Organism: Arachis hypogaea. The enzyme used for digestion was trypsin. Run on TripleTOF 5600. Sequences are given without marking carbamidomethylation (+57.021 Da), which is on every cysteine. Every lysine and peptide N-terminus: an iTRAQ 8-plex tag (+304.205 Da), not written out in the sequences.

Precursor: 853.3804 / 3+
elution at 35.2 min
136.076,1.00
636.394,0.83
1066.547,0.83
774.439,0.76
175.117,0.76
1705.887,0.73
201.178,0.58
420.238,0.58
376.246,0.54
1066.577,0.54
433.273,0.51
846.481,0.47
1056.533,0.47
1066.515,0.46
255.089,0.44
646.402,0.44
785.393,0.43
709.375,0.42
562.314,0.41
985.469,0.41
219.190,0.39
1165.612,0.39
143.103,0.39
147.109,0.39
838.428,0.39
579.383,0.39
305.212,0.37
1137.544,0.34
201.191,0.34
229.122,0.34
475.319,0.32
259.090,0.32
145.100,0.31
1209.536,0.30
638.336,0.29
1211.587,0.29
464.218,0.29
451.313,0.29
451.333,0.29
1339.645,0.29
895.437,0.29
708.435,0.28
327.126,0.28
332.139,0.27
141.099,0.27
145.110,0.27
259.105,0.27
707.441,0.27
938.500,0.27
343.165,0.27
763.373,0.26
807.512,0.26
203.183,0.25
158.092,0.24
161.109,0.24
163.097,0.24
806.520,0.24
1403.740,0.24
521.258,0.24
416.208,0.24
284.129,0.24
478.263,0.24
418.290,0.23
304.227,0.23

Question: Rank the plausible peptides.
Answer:
* QEFEGGNASDYAAEFSTQFR | 99%

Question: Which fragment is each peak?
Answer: 136.076 = imm Y, 158.092 = y1-NH3, 175.117 = y1, 305.212 = whole tag, 433.273 = b1, 464.218 = int FSTQ, 562.314 = b2, 638.336 = y5, 709.375 = b3, 785.393 = y6, 838.428 = b4, 895.437 = b5, 985.469 = y8, 1056.533 = y9, 1066.515 = b7, 1137.544 = b8, 1339.645 = b10
Looks chimeric with: AVGNAGYEVGADVSGVVAGGAK, charge 3, m/z 852.78; its peaks: 451.313 = y1, 475.319 = b2, 579.383 = y3, 636.394 = y4, 707.441 = y5, 774.439 = b6, 1066.547 = b8, 1165.612 = b9